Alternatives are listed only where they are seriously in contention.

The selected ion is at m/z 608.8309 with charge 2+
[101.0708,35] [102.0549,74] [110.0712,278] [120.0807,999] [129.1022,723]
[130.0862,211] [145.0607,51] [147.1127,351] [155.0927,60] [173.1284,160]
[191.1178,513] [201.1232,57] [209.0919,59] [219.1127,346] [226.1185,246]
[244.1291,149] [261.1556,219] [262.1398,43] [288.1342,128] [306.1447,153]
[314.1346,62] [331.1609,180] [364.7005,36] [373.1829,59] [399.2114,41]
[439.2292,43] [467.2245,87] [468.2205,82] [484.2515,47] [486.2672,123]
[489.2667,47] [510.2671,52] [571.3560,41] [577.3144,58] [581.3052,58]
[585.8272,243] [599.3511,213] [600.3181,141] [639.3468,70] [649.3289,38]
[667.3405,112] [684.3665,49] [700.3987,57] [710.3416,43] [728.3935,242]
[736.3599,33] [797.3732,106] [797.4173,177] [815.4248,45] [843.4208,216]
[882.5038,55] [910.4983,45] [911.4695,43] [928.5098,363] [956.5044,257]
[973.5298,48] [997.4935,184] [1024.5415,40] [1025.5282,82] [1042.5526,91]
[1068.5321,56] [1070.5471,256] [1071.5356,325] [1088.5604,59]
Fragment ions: [(147.1127, "y1 +K"), (261.1556, "y2 +N"), (489.2667, "y4 +S(+27.99)L"), (373.1829, "b3 +RSE"), (486.2672, "b4 +L"), (599.3511, "b5 +L"), (728.3935, "b6 +E"), (364.7005, "b6^2+"), (843.4208, "b7 +S(+27.99)"), (956.5044, "b8 +L"), (1070.5471, "b9 +N"), (129.1022, "y1-18"), (130.0862, "y1-17"), (244.1291, "y2-17"), (571.3560, "a5"), (700.3987, "a6"), (815.4248, "a7"), (928.5098, "a8"), (1042.5526, "a9"), (600.3181, "precursor-17^2+"), (102.0549, "imm(E)")]
Suggested sequence: RSELLES(+27.99)LNK
Match confidence: likely
Neutral mass: 1215.647 Da

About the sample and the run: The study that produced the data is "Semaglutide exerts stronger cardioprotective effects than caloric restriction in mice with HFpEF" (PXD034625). The sample was sourced from Mus musculus. Peptides were produced with trypsin as the protease. The data were collected using HCD fragmentation.